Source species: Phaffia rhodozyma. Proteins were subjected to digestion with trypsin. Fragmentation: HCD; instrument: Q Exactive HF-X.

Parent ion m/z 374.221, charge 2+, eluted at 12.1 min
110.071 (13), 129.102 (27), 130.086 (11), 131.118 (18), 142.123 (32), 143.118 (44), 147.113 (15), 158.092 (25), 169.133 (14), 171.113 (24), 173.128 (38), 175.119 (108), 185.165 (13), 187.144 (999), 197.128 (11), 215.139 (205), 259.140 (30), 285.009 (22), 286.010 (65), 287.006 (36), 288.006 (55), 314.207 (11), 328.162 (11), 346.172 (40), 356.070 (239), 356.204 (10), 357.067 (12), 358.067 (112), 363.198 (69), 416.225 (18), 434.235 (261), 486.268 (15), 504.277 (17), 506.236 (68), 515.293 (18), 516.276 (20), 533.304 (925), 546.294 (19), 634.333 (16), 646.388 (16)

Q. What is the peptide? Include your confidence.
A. TIVASTR
ID confidence: near certain, 99%
Not ruled out: none close

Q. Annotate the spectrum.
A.
y1 175.119
y3 363.198
y4 434.235
y5 533.304
y6 646.388
b2 215.139
b3 314.207
y1-17 158.092
y2-17 259.140
y3-17 346.172
y4-18 416.225
y5-18 515.293
y5-17 516.276
b2-18 197.128
a2 187.144
int(VA-28) 143.118
int(VA) 171.113

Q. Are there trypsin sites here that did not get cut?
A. Zero missed sites.

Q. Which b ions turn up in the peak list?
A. b2 and b3.

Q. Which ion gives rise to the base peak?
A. The peak at m/z 187.144 comes from a2, that is, the first 2 residues (TI), charge 1+, minus CO.

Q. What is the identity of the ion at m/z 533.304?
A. m/z 533.304 represents y5, namely the last 5 residues (VASTR), charge 1+.